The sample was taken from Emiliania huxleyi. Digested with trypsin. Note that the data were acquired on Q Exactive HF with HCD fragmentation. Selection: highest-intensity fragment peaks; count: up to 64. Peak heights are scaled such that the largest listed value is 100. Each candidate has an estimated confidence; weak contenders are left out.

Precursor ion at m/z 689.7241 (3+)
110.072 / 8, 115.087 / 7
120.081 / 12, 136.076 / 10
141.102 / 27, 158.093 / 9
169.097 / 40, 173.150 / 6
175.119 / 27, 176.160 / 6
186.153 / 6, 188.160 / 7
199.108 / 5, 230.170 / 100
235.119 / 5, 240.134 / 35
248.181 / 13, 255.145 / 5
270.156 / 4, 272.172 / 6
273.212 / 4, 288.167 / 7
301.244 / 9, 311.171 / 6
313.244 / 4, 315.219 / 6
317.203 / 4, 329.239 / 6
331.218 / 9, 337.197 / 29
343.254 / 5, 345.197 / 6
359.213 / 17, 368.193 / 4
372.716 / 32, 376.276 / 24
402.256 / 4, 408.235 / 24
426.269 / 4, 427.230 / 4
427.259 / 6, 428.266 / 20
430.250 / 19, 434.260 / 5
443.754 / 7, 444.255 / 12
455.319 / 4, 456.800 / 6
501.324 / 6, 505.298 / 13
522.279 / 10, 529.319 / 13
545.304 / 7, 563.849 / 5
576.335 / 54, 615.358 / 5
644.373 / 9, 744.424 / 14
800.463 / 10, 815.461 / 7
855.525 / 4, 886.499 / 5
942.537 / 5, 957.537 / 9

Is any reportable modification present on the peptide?
Yes, the peptide bears a TMT 6/10/11-plex tag on the N-terminus.

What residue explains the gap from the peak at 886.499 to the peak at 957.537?
The match is alanine (A): gap 71.038, residue mass 71.037.

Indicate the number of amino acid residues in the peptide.
It contains 21 residues.

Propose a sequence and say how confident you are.
[TMT6plex]-GFAAPAAAAPAAAGVVTPTAR (firm, 99%)

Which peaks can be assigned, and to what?
120.081  immonium F
158.093  y1-NH3+
175.119  y1+
230.170  whole tag
240.134  int. AAP
311.171  int. AAPA
368.193  int. PAAAG
427.230  y4-NH3+
434.260  b2+
444.255  y4+
505.298  b3+
545.304  y5+
576.335  b4+
644.373  y6+
744.424  b6+
800.463  y8+
815.461  b7+
886.499  b8+
942.537  y10+
957.537  b9+

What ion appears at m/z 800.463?
The peak at m/z 800.463 is the ion y8+, which here means the last 8 residues (GVVTPTAR), charge 1+.

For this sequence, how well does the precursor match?
Compared with the calculated m/z (689.7231), the error amounts to +1.4 ppm.

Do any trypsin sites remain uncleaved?
No missed sites.